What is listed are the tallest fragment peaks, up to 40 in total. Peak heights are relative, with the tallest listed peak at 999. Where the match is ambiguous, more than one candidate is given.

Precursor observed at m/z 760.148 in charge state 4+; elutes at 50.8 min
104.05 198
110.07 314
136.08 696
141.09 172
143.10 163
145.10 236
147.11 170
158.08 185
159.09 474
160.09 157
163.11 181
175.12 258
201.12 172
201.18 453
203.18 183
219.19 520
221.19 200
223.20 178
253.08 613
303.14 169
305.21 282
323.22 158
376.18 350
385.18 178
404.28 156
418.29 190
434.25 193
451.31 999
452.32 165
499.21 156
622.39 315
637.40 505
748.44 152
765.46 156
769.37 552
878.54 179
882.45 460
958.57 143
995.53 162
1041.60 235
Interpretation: [+304.2054]-ESTM[+15.9949]ILSSTDPSAENIYLQWK[+304.2054]
Probability correct: 90%
Chemical formula: C120[13C]14H213N31[15N]2O44S
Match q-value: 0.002
Measured neutral mass: 3036.563 Da
Order not fixed by the main ion series: S2-M4, S7-I16
Peak assignments:
  451.31 y1 +K[+304.2054]
  637.40 y2 +W
  765.46 y3 +Q
  878.54 y4 +L
  1041.60 y5 +Y
  434.25 b1 +[+304.2054]-E
  769.37 b4 +STM[+15.9949]
  882.45 b5 +I
  995.53 b6 +L
  748.44 y3-17
  499.21 internal PSAEN
  104.05 Imm-M
  136.08 Imm-Y
  159.09 Imm-W

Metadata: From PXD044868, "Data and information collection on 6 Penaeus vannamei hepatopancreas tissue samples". Species: Penaeus vannamei. Experimental condition: material: hepatopancreas; treatment: white spot syndrome virus infection; time: 12 h post infection. The peptides result from digestion with trypsin. Acquisition was done on Q Exactive HF.